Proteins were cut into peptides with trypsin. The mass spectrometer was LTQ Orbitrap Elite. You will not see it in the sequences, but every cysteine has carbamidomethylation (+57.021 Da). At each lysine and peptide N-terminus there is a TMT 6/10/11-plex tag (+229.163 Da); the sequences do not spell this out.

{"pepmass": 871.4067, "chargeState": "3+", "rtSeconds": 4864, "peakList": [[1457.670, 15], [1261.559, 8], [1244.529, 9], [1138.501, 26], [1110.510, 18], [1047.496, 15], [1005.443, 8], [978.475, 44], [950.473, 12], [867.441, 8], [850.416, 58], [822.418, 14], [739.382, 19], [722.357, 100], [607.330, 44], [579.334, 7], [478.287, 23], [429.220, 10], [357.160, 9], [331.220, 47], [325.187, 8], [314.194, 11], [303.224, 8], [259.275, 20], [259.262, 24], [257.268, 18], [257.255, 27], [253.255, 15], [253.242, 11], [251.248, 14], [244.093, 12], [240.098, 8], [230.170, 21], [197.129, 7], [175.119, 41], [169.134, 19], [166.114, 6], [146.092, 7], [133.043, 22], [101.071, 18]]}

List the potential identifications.
TFEDQQCPVQQCTVTDDRR (0.99)

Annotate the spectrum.
722.357 b4
850.416 b5
331.220 b1
978.475 b6
607.330 b3
175.119 y1
1138.501 b7
478.287 b2
133.043 imm. C(cam)
230.170 cleaved tag
169.134 int. PV-CO
101.071 imm. Q
1110.510 a7
1457.670 y12-NH3
822.418 a5
244.093 int. DQ
950.473 a6
314.194 y2-NH3
429.220 y3-NH3
357.160 int. CPV
303.224 a1
1005.443 y8-NH3
1261.559 y10-NH3
325.187 int. PVQ
579.334 a3
197.129 int. PV
166.114 y2++

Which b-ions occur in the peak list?
b1, b2, b3, b4, b5, b6 and b7.

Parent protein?
Fucosyltransferase (MGAL_10B060533, A0A8B6GXN1), residues 170 to 188.